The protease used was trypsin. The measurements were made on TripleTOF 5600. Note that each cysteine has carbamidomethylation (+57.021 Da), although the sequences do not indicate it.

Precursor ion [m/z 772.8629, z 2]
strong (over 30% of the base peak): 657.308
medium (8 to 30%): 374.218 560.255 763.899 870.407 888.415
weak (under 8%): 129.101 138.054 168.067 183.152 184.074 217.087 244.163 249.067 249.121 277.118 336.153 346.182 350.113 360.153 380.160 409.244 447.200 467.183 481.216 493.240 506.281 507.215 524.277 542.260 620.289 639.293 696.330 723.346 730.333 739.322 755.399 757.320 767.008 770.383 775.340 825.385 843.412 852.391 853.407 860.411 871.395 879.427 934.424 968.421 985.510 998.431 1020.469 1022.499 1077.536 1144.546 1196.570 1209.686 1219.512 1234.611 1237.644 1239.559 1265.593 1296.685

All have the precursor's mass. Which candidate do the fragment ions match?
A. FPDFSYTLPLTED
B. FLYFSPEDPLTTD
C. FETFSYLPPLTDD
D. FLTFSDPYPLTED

Answer: C

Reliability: very high
Peak identities: 657.308 (y6), 870.407 (b7-H2O), 888.415 (b7), 560.255 (y5), 770.383 (y7), 639.293 (y6-H2O), 277.118 (b2), 350.113 (y3), 757.320 (b6-H2O), 409.244 (internal PPLT), 249.121 (a2), 775.340 (b6), 336.153 (internal TFS), 360.153 (b3-H2O), 249.067 (y2), 507.215 (b4-H2O), 1020.469 (y9)